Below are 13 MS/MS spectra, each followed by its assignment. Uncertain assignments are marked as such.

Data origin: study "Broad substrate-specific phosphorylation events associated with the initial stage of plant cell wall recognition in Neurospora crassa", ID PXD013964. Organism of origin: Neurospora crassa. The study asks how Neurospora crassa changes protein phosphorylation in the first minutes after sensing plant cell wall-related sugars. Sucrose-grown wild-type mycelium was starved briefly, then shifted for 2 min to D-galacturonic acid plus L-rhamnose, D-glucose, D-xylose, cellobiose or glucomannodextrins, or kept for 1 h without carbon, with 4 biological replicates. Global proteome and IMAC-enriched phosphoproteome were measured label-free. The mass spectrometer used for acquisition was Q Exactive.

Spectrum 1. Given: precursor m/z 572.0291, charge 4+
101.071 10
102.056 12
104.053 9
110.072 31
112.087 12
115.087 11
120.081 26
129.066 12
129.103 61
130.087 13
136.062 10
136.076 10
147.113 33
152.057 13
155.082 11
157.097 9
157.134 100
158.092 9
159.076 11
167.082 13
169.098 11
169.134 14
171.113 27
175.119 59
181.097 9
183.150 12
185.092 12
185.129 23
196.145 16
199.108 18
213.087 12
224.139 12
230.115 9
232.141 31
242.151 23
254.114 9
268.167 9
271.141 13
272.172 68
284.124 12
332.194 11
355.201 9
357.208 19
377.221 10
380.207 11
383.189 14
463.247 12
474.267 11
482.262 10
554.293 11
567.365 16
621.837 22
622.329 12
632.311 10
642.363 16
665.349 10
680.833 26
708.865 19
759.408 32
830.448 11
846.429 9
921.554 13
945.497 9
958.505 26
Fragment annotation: none made
Suggested sequence: unknown

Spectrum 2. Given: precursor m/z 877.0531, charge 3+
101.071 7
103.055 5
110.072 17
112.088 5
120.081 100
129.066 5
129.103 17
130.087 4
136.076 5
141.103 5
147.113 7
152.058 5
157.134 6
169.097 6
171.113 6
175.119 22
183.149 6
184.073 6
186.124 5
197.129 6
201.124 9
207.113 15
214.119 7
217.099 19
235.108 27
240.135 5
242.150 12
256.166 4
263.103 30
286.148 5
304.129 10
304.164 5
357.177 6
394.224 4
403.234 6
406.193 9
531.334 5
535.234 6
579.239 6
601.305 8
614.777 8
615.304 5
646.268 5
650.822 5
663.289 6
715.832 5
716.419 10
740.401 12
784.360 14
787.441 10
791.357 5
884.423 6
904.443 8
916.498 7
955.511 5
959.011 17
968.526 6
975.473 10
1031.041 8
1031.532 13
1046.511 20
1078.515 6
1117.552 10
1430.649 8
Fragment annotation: {"imm Q": 101.071, "imm H": 110.072, "imm R-NH3": 112.088, "imm F": 120.081, "int. GA": 129.066, "int. LG": 171.113, "y1": 175.119, "int. SL": 201.124, "a2": 235.108, "int. LGA": 242.150, "b2": 263.103, "y2-H2O": 286.148, "y2": 304.164, "int. DLGA": 357.177, "y7 2+": 394.224, "y3": 403.234, "y4": 531.334, "y12-NH3 2+": 663.289, "y14-H3PO4 2+": 715.832, "y6": 716.419, "y15-H3PO4 2+": 784.360, "y7": 787.441, "y17-H3PO4 2+": 884.423, "y8": 916.498, "y9": 1031.532, "y21-H3PO4 2+": 1078.515, "y14-H3PO4": 1430.649}
Suggested sequence: FDLGALM[Oxidation]SLHGESGS[Phospho]DEAGQKVER (weak) or FDLGALM[Oxidation]SLHGES[Phospho]GSDEAGQKVER (weak)
The peaks do not settle the modification site.

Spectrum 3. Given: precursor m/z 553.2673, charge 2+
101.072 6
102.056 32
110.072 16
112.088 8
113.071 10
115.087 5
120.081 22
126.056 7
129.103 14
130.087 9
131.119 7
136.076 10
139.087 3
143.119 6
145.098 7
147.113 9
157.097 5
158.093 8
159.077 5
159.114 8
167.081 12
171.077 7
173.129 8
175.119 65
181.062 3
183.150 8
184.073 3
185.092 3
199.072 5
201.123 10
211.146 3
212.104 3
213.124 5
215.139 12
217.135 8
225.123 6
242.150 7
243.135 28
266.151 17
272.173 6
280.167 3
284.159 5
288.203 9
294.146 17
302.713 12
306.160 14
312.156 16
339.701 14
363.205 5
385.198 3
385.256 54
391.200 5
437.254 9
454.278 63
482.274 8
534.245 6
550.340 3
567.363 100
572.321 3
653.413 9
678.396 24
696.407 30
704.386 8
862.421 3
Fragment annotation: none made
Suggested sequence: no confident match

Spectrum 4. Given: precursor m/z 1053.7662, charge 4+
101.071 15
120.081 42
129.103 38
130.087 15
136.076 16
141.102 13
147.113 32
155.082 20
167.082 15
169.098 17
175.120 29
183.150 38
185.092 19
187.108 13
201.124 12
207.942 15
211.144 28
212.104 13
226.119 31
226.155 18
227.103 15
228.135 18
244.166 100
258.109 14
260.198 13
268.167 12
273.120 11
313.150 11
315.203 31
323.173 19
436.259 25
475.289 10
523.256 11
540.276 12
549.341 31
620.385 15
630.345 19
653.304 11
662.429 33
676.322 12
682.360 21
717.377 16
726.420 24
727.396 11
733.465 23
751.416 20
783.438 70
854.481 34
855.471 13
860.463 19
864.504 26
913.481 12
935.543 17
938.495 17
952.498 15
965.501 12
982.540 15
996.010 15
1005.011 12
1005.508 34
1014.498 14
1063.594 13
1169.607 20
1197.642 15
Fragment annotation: none made
Suggested sequence: not identified

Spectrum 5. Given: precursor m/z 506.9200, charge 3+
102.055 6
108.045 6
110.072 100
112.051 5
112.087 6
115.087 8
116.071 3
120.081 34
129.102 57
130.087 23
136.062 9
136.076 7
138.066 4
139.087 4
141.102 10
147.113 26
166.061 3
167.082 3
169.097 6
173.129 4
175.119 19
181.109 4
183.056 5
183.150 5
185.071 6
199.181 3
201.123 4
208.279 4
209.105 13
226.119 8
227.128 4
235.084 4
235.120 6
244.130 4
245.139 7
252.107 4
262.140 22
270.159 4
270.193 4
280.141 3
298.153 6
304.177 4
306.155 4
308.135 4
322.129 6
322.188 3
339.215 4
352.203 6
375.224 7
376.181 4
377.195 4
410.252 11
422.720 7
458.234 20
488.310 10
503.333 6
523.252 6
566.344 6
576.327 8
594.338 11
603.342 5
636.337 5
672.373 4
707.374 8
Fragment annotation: none made
Suggested sequence: unknown

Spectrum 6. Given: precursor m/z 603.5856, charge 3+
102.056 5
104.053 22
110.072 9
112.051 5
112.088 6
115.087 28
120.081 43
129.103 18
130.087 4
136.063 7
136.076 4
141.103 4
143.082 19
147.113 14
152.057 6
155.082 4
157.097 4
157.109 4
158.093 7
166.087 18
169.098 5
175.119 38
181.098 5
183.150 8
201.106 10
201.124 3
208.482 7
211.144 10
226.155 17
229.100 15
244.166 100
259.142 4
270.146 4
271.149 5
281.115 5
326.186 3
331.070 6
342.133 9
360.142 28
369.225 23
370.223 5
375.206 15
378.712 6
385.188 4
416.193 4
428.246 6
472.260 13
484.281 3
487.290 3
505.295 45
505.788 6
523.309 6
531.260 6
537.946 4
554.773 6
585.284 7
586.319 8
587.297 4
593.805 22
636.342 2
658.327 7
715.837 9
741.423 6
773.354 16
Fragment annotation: none made
Suggested sequence: not identified

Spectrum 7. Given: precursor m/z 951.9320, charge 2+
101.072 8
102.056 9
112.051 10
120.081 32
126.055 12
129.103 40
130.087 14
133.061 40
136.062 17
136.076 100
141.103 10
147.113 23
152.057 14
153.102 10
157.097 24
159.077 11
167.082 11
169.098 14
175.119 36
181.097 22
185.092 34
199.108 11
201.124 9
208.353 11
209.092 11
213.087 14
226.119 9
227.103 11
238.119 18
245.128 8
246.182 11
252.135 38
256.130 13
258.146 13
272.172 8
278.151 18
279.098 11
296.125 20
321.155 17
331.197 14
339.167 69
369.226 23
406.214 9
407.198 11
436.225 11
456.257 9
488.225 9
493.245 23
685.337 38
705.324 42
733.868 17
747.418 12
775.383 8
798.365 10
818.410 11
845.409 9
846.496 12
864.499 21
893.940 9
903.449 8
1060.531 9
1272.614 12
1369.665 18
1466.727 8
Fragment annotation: {"imm E": 102.056, "y1-H2O": 129.103, "y1-NH3": 130.087, "y1": 147.113, "a2": 157.097, "b2-H2O": 167.082, "b2": 185.092, "b3-H2O": 238.119, "y2": 246.182, "b3": 256.130, "b4-H3PO4": 339.167, "y3": 406.214, "int. PPPD": 407.198, "y4": 493.245, "y12 2+": 685.337, "y6": 705.324, "y13 2+": 733.868, "y14-H3PO4 2+": 775.383, "y7": 818.410, "y9": 1060.531, "y11": 1272.614, "y12": 1369.665, "y13": 1466.727}
Suggested sequence: SPAT[Phospho]PPPDIELPDSC[Carbamidomethyl]VK (very strong)
Theoretical neutral mass: 1901.8482 Da
Precursor mass error: +0.7 ppm

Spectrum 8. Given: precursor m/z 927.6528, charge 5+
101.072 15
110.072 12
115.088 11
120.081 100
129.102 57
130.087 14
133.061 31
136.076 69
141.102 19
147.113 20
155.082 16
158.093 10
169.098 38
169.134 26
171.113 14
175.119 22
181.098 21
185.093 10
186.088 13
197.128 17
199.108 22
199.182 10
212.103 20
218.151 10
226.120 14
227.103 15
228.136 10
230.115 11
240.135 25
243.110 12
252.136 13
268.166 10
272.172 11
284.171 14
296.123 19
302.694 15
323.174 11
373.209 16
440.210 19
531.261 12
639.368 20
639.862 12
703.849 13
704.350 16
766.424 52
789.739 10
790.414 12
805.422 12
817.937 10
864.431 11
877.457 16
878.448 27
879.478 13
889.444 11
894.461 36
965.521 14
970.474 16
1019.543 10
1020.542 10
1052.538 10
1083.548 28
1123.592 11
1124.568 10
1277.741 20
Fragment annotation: none made
Suggested sequence: unassigned

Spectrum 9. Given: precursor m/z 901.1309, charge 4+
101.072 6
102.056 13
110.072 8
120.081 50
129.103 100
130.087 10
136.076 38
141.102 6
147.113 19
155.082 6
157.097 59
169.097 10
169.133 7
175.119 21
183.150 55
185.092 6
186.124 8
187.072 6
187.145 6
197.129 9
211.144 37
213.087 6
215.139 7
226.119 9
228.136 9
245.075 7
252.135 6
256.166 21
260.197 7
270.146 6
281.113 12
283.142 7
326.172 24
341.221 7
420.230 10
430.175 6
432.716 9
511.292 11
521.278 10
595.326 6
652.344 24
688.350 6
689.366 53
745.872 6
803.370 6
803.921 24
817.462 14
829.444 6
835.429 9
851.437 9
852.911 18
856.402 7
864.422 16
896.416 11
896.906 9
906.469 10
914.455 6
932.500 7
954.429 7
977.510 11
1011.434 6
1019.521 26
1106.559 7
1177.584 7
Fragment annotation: none made
Suggested sequence: no peptide assigned

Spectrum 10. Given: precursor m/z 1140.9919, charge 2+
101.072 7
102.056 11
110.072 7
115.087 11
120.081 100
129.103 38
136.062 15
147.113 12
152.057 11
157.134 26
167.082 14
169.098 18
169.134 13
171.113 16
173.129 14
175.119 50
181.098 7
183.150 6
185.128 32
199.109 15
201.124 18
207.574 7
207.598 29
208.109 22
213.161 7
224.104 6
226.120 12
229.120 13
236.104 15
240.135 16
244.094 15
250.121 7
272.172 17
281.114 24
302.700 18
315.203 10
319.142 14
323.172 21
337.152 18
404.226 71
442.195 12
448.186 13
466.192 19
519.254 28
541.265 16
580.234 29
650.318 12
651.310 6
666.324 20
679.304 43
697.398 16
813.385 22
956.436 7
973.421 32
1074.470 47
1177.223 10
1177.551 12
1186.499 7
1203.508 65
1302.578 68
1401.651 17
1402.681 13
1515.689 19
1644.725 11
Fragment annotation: {"imm Q": 101.072, "imm E": 102.056, "imm F": 120.081, "a2": 157.134, "int. PT-CO": 171.113, "y1": 175.119, "int. PT-H2O": 181.098, "b2": 185.128, "int. PT": 199.109, "int. VE-CO": 201.124, "int. VE": 229.120, "int. EN": 244.094, "y3": 404.226, "int. PTEN": 442.195, "y4": 519.254, "int. PTENV": 541.265, "y5": 666.324, "y6": 813.385, "y16-H3PO4 2+": 956.436, "y7": 973.421, "y8": 1074.470, "y9-NH3": 1186.499, "y9": 1203.508, "y10": 1302.578, "y11": 1401.651, "y12": 1515.689, "y13": 1644.725}
Suggested sequence: LASS[Phospho]PTENVVETC[Carbamidomethyl]FFDTQR (strong) or LASSPT[Phospho]ENVVETC[Carbamidomethyl]FFDTQR (very weak)
The peaks do not settle the modification site.
Theoretical neutral mass: 2279.9770 Da
Precursor mass error: -3.4 ppm

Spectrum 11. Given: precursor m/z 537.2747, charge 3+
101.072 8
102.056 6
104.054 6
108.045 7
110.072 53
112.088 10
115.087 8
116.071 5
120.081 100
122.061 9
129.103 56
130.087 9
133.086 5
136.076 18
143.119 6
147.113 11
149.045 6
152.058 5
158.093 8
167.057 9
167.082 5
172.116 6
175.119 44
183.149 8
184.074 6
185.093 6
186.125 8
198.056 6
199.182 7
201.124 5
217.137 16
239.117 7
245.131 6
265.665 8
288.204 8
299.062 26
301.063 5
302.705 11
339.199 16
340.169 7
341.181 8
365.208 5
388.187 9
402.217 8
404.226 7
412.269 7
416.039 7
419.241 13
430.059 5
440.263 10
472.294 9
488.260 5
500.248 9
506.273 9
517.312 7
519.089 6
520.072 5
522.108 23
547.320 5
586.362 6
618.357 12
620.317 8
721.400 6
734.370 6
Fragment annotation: none made
Suggested sequence: not identified

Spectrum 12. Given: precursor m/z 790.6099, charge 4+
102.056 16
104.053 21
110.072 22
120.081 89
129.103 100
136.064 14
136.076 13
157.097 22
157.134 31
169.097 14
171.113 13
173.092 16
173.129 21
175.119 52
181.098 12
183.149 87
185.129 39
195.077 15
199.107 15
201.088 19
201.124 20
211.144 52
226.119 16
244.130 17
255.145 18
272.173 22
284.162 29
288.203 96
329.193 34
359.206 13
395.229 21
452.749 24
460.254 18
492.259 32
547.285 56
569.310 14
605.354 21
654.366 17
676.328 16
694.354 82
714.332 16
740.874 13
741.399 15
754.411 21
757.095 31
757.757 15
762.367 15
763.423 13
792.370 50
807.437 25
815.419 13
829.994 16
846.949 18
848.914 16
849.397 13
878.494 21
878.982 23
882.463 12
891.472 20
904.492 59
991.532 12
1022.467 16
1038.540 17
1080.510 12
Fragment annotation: none made
Suggested sequence: unknown

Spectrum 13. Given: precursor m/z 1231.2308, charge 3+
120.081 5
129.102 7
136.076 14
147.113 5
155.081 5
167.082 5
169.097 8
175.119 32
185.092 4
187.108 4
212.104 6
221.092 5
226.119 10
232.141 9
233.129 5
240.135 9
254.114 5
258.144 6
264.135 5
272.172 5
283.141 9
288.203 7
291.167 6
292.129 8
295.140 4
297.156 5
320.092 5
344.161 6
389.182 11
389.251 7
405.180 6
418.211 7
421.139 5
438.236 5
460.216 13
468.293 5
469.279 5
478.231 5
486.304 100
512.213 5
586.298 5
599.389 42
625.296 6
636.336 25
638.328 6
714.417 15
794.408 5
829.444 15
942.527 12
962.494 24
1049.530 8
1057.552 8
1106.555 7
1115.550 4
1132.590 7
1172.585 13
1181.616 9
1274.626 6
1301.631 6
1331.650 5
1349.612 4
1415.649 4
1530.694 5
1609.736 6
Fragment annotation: none made
Suggested sequence: unidentified